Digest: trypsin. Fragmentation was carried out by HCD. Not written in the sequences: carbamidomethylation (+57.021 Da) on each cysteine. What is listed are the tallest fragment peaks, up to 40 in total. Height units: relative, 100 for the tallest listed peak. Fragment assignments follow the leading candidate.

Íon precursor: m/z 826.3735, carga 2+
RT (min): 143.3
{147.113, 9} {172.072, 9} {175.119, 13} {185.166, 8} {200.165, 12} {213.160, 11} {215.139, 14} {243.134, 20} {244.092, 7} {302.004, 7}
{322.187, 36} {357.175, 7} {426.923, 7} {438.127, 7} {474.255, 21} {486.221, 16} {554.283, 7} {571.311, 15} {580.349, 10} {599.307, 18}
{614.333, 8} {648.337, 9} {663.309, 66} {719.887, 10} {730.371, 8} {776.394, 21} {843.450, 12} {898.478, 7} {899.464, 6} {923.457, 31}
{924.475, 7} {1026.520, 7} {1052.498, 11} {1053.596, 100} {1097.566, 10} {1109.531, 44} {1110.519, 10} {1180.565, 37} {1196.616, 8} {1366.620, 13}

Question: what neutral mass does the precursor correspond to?
1650.732 Da, where the mass equals 2 times (m/z − 1.00728).

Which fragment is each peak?
y1: 175.12
y2: 322.19
y5: 663.31
y6: 776.39
y7: 923.46
y8: 1052.50
y9: 1109.53
y10: 1180.57
y12: 1366.62
b2: 172.07

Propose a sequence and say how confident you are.
NGNGEAGEFLPEDFR (near certain)

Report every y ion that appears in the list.
y1, y2, y5, y6, y7, y8, y9, y10 and y12.